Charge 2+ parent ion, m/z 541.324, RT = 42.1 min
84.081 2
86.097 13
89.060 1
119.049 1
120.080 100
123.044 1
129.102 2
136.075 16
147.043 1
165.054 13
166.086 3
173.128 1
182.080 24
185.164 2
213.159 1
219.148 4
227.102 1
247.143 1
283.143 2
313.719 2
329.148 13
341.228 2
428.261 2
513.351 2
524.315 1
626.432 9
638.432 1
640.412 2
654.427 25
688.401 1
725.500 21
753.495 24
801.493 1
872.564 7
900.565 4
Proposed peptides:
#1 IARSLLVFY 0.99
PTMs: none | Elemental formula: C53H84N12O12 | Explained intensity: 88% | Bond coverage: 5 of 8 | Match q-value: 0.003 | Protein: ATP-binding cassette sub-family C member 4 (ABCC4, O15439) | Position in protein: 780-788 | Protein's organism: Homo sapiens | Observed mass: 1080.633 Da | Residues whose order the peaks leave open: I1-R3
Fragment annotation: y1 = 182.08, y2 = 329.15, b3 = 341.23, b4 = 428.26, b6 = 654.43, b7 = 753.50, b8 = 900.57, b5-NH3 = 524.32, a6 = 626.43, a7 = 725.50, a8 = 872.56, internal LV-CO = 185.16, internal LV = 213.16, internal VF-CO = 219.15, internal VF = 247.14, L/I immonium = 86.10, F immonium = 120.08, Y immonium = 136.08

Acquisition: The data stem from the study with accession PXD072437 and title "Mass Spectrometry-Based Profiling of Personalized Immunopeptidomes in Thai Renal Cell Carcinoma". The material is from Homo sapiens. These peptides were analyzed without prior protease digestion. Which instrument? Q Exactive HF.